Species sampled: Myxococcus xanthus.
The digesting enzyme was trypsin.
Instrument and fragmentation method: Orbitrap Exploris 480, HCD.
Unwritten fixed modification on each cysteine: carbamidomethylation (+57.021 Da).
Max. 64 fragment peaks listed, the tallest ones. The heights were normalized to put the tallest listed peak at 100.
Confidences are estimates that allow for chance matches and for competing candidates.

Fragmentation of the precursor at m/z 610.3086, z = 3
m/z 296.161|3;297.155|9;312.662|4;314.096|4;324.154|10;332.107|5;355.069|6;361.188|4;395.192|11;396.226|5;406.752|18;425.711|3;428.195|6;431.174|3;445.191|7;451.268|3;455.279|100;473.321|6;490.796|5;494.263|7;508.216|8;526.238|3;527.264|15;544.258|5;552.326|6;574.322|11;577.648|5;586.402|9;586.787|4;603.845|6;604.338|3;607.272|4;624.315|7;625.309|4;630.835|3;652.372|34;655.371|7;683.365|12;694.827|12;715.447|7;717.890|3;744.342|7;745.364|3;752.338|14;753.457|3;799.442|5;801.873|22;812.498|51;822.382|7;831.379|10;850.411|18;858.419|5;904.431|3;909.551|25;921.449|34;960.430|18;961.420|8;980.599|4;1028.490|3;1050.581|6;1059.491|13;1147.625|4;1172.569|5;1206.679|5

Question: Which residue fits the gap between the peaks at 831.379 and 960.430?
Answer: The gap amounts to 129.051; the matching residue is glutamate (E) at residue mass 129.043.

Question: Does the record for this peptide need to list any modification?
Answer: No modifications to list.

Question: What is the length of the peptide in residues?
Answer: Length: 16 residues.

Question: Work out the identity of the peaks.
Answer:
- y(4), 508.22
- y(6) +HV, 744.34
- y(7) +S, 831.38
- y(8) +E, 960.43
- y(9) +V, 1059.49
- y(10) +L, 1172.57
- y(10)^2, 586.79
- y(12)^2 +SE, 694.83
- y(13)^2 +D, 752.34
- y(14)^2 +V, 801.87
- y(15)^2 +L, 858.42

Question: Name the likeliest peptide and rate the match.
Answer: ILVDSELVESHVNCSK
Reliability: 99%
Likely also present: VPAQMPPEAPPELVAKR (3+, m/z 610.67): b(4) 396.23, y(4) 473.32, b(5) 527.26, y(5) 586.40, b(6) 624.32, y(6) 715.45, y(7) 812.50, b(8) 850.41, y(8) 909.55, b(9) 921.45, y(11) 1206.68